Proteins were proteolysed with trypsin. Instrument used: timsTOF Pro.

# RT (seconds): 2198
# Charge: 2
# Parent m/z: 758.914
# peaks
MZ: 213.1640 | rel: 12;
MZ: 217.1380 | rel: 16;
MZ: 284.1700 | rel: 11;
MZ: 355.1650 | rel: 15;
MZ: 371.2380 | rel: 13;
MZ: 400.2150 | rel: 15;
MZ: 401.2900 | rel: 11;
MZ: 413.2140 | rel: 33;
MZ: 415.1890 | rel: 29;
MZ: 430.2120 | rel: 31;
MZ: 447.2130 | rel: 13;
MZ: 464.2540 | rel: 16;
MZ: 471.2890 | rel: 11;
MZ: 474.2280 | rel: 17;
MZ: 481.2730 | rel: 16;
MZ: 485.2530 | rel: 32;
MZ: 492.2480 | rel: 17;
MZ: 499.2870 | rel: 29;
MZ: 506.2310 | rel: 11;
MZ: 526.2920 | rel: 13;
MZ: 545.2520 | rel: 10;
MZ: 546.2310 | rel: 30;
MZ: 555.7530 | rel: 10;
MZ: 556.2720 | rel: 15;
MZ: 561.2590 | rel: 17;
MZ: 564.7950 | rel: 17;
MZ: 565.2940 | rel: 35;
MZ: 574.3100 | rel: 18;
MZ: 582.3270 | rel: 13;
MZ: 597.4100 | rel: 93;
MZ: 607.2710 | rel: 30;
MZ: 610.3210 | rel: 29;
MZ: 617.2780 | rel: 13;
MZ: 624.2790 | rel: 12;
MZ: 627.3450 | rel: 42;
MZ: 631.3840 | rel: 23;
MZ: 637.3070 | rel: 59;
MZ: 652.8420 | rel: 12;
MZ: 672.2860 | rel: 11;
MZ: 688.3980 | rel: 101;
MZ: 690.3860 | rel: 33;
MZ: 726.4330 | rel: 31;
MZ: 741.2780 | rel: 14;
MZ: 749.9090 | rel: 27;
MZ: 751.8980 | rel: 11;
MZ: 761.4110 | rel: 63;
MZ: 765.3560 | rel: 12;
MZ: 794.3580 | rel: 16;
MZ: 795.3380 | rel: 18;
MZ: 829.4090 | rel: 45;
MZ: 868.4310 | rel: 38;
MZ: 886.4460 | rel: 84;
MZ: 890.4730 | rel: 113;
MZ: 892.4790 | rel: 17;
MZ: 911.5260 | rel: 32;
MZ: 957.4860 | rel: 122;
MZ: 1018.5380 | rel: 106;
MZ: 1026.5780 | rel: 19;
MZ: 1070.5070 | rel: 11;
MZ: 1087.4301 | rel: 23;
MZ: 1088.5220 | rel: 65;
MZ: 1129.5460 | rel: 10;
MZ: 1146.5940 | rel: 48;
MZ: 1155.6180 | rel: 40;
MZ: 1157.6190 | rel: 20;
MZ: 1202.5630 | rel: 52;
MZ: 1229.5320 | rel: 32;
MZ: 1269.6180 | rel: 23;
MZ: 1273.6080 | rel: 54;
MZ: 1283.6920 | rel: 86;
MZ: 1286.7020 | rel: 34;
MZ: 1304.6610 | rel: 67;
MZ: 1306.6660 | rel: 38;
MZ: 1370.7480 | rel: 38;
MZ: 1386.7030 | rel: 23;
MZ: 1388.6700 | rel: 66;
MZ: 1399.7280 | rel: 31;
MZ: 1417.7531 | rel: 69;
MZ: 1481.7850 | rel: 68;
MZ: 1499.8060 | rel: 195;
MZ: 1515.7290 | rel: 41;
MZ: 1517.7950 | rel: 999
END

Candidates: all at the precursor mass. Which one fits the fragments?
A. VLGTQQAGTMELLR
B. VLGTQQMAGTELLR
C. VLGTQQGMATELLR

Candidate B.

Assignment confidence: 0.99
Annotation: 401.2900 y3, 631.3840 y5, 688.3980 y6, 890.4730 y8, 1018.5380 y9, 1146.5940 y10, 1304.6610 y12, 652.8420 y12^2+, 1417.7531 y13, 213.1640 b2, 499.2870 b5, 627.3450 b6, 829.4090 b8, 886.4460 b9, 1129.5460 y10-NH3, 564.7950 y10-H2O^2+, 565.2940 y10-NH3^2+, 1399.7280 y13-H2O, 481.2730 b5-H2O, 610.3210 b6-NH3, 868.4310 b9-H2O, 749.9090 precursor-H2O^2+